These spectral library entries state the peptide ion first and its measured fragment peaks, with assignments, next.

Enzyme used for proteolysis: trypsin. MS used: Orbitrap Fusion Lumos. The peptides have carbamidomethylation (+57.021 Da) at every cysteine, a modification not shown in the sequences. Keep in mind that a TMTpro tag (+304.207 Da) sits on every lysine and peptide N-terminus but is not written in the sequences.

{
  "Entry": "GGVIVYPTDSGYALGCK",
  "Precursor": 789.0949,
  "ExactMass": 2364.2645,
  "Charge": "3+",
  "peaks": {"226.814": 35,"226.830": 37,"230.170": 23,"232.177": 25,"233.179": 26,"304.213": 12,"305.214": [41, "cleaved tag"],"376.288": 19,"388.288": 23,"403.279": 18,"404.283": 48,"419.258": [27, "b2"],"450.319": 13,"451.320": [100, "y1"],"504.345": 11,"518.324": [17, "b3"],"522.357": 11,"531.340": 11,"532.340": 23,"538.351": 31,"540.284": 11,"550.391": 12,"551.349": 11,"579.379": 15,"631.406": [35, "b4"],"645.427": 16,"651.440": 13,"668.371": [40, "y3"],"680.429": 19,"692.462": 19,"730.478": [57, "b5"],"745.408": 21,"776.484": 23,"781.461": [29, "y4"],"852.490": [11, "y5"],"859.483": 15,"859.965": 14,"887.504": 12,"888.513": 24,"893.539": [47, "b6"],"910.012": 10,"935.547": 11,"983.031": 10,"983.541": 19,"1001.598": 20,"1010.515": 17,"1048.631": 16,"1070.598": 11,"1095.605": 15,"1104.114": 79,"1107.116": 45,"1129.661": 13,"1347.796": 12,"1401.803": 13,"1416.802": 12,"1417.824": 40,"1418.827": 96,"1423.848": 19,"2047.080": 36,"2049.082": 19,"2057.114": 10,"2058.090": 10,"2059.132": 10,"2061.108": 14}
}
Match confidence: 0.99

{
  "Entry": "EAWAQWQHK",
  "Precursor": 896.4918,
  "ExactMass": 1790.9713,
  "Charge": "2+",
  "peaks": {"207.154": 6,"218.428": 5,"226.804": 6,"226.817": 100,"226.833": 30,"226.844": 8,"230.170": 11,"232.176": 10,"305.214": [16, "cleaved tag"],"346.813": 5,"376.536": 5,"388.288": 11,"421.255": 10,"434.256": [33, "b1"],"451.319": [39, "y1"],"476.967": 5,"484.508": 5,"505.295": [25, "b2"],"588.378": [52, "y2"],"663.377": [13, "a3"],"680.840": 7,"691.373": [24, "b3"],"699.410": [9, "y3-NH3"],"716.436": [16, "y3"],"762.409": [17, "b4"],"887.987": 17,"888.476": 17,"890.466": [28, "b5"],"902.515": [14, "y4"],"903.519": 17,"1030.570": [7, "y5"],"1076.536": [7, "b6"],"1077.555": 13,"1094.579": 7,"1102.613": 19,"1183.515": 8,"1204.613": [7, "b7"],"1205.608": 28,"1342.663": 11,"1359.721": 10,"1360.694": 7,"1363.011": 6,"1474.716": 7,"1561.799": 6,"1563.817": 11,"1614.799": 10,"1615.810": 11,"1631.835": 28,"1632.845": 58,"1633.844": 74,"1636.850": 54}
}
Match confidence: 0.99

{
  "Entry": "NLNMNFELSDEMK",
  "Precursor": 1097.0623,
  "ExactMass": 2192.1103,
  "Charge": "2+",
  "peaks": {"173.655": 7,"175.554": 8,"226.815": 100,"226.830": 58,"230.170": 9,"233.180": 15,"243.363": 8,"255.653": 7,"305.214": [14, "cleaved tag"],"338.892": 7,"368.274": 7,"419.256": [30, "b1"],"451.319": [32, "y1"],"476.987": 8,"532.337": [15, "b2"],"532.533": 7,"582.360": [11, "y2"],"646.382": [24, "b3"],"711.401": [26, "y3"],"777.423": [11, "b4"],"826.433": [11, "y4"],"846.743": 8,"891.461": [15, "b5"],"892.469": [16, "b5 isotope"],"913.464": [12, "y5"],"1018.623": 8,"1026.542": [11, "y6"],"1027.540": 15,"1089.048": 30,"1167.581": [13, "b7"],"1168.580": [18, "b7 isotope"],"1190.535": 9,"1280.675": [9, "b8"],"1303.653": 10,"1530.626": 8,"1779.647": 8,"2032.983": 18,"2033.975": 32,"2037.989": 15}
}
Match confidence: 0.99